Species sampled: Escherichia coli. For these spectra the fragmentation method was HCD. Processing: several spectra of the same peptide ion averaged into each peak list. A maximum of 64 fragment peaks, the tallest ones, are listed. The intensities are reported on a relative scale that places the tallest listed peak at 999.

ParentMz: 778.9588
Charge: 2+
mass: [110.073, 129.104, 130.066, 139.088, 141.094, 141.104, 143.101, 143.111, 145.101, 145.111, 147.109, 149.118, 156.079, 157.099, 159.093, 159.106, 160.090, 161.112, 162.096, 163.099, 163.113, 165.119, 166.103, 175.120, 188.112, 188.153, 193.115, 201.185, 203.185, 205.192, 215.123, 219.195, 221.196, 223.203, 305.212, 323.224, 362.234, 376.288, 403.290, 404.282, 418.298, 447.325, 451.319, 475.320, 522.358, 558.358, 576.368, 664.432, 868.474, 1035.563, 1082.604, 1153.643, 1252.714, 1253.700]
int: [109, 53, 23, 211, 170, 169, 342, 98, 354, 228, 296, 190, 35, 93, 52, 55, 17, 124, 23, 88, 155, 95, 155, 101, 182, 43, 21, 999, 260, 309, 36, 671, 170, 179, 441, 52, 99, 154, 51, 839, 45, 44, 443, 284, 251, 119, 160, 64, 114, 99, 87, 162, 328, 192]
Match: [+304.2054]-VATISGSDAK[+304.2054] (confidence 99%)
Mods: an iTRAQ 8-plex tag on the N-terminus and an iTRAQ 8-plex tag on K10; Molecular formula: C53[13C]14H117N17[15N]2O22; Cleavages seen: 6 of 9; Species: Escherichia coli; Residues whose order the peaks leave open: S5-D8
Fragment assignments: 305.212 [tag ion], 376.288 [a1], 404.282 [b1], 447.325 [a2], 451.319 [y1], 475.320 [b2], 522.358 [y2], 558.358 [b3-18], 576.368 [b3], 868.474 [y6], 1035.563 [b8], 1082.604 [y8], 1153.643 [y9]